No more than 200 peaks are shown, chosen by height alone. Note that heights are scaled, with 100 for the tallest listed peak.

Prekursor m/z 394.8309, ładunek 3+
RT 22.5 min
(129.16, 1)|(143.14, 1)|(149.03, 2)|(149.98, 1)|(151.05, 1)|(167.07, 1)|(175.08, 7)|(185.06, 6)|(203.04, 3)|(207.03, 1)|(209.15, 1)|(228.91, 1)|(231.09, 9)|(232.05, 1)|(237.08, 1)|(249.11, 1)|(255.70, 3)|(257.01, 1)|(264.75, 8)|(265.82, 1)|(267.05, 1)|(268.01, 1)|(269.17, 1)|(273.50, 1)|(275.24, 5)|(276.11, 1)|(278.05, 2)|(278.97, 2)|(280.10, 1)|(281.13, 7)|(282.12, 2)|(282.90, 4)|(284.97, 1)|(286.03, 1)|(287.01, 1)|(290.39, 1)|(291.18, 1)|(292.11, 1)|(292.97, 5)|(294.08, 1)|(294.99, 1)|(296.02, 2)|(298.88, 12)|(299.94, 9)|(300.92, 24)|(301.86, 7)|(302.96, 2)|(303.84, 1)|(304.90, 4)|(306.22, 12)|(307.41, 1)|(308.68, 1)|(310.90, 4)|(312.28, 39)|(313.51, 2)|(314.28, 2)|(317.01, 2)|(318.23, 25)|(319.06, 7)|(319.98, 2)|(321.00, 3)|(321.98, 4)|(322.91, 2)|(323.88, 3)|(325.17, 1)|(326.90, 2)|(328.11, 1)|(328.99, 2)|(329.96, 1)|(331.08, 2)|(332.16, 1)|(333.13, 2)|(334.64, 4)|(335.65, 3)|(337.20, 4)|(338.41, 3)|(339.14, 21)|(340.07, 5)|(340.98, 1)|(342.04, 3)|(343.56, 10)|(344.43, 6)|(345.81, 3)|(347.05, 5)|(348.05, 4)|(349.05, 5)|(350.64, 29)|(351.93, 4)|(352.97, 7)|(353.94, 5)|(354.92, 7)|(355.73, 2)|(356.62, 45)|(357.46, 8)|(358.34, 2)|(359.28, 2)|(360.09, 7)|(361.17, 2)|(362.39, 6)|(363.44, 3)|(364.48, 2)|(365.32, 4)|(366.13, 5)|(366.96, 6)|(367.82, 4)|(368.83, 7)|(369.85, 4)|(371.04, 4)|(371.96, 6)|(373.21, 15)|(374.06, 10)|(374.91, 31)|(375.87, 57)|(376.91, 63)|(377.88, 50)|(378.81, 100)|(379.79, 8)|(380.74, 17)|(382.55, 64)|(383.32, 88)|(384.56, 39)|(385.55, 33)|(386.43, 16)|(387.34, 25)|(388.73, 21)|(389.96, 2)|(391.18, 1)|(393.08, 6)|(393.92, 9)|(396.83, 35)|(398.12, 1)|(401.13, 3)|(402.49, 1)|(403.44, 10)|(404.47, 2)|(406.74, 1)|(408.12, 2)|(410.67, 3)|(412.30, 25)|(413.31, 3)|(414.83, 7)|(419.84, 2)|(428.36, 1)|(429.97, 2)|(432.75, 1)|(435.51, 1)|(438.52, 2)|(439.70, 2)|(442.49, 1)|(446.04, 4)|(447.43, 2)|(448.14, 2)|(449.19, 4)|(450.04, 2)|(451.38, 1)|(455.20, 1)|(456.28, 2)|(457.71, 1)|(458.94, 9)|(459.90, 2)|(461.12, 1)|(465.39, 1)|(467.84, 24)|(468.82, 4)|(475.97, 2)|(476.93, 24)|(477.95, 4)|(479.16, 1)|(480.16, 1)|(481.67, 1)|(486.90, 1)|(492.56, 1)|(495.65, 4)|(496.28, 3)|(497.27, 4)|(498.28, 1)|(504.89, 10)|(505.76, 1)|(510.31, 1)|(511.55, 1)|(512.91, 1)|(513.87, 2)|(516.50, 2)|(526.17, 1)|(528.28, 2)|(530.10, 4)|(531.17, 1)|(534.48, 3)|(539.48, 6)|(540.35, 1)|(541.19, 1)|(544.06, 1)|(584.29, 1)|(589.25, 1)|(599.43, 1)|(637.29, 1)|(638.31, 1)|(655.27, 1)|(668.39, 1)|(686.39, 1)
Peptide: DDEHSAHTDR, 99%
Mods: none; Intensity explained: 12%; Backbone bonds with an ion: 5 of 9; From protein: 2,3-bisphosphoglycerate-dependent phosphoglycerate mutase (gpmA, Q8E643); Residues whose order the peaks leave open: S5-D9
Annotation: 175.08 (y1+ +R); 343.56 (y6++); 412.30 (y7++ +H); 476.93 (y8++ +E); 356.62 (y9+++ +D); 231.09 (b2+ +DD); 360.09 (b3+ +E); 504.89 (b9++); 373.21 (y3-H2O+); 467.84 (y8-H2O++); 361.17 (b3+ 13C)

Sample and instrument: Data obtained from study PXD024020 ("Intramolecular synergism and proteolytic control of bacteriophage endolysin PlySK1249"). Species listed for the study: Streptococcus agalactiae FSL S3-026 and Streptococcus dysgalactiae subsp. equisimilis SK1249. Proteolysis was carried out with trypsin. MS2 resolution: low (0.5 m/z tolerance).